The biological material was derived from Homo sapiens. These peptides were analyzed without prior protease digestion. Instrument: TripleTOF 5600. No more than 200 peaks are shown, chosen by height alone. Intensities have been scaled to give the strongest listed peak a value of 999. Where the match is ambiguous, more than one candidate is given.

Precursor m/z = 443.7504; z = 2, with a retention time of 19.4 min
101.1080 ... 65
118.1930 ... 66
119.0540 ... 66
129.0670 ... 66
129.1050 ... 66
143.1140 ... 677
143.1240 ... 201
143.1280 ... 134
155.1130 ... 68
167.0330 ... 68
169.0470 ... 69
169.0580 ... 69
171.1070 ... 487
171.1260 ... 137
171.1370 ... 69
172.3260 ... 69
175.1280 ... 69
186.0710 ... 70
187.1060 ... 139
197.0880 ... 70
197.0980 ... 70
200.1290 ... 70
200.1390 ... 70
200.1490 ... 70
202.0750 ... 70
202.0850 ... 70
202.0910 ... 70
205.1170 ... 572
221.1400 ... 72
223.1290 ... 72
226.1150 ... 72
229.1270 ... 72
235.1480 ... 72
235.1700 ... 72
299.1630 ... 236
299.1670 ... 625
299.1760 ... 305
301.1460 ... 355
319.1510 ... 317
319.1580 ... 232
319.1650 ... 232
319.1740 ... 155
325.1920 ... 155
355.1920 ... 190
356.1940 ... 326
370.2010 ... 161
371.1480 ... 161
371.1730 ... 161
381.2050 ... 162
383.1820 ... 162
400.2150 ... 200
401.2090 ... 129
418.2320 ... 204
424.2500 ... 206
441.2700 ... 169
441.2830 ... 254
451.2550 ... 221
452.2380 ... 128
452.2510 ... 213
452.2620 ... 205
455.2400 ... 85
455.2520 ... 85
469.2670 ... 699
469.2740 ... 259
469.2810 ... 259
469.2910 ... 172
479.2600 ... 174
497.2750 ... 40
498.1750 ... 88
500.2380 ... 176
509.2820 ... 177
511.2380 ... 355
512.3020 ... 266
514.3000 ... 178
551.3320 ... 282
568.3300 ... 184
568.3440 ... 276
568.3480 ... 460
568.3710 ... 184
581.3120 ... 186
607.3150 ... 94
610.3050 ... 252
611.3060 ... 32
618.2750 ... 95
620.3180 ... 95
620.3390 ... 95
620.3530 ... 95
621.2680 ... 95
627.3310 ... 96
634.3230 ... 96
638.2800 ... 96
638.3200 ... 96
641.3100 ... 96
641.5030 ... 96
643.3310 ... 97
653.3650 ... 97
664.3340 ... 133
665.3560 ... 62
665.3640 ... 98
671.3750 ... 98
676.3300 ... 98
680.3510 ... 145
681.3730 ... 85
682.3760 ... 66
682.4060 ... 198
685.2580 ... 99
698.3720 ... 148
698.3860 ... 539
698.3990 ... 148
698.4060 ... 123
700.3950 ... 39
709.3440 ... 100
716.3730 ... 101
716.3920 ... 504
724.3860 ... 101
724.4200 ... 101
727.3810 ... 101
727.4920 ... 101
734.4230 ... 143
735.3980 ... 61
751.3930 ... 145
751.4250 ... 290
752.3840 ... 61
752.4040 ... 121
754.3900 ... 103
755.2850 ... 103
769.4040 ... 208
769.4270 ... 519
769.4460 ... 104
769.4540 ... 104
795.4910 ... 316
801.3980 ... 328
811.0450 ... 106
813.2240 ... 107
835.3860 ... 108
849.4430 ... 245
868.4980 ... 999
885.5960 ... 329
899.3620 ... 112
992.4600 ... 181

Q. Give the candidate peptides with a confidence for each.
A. AVANIVNSV
Reliability: 99%

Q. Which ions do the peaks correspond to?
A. y2+ = 205.1170; y3+ = 319.1580; y4+ = 418.2320; y7+ = 716.3920; b2+ = 171.1070; b4+ = 356.1940; b5+ = 469.2740; b6+ = 568.3440; b7+ = 682.4060; b8+ = 769.4270; y2-H2O+ = 187.1060; y3-H2O+ = 301.1460; y4-H2O+ = 400.2150; y4-NH3+ = 401.2090; y5-NH3+ = 514.3000; y6-H2O+ = 627.3310; y7-H2O+ = 698.3860; b5-H2O+ = 451.2550; b5-NH3+ = 452.2510; b6-NH3+ = 551.3320; b7-NH3+ = 665.3640; b8-H2O+ = 751.4250; b8-NH3+ = 752.3840; a2+ = 143.1140; a5+ = 441.2830; int ANI = 299.1670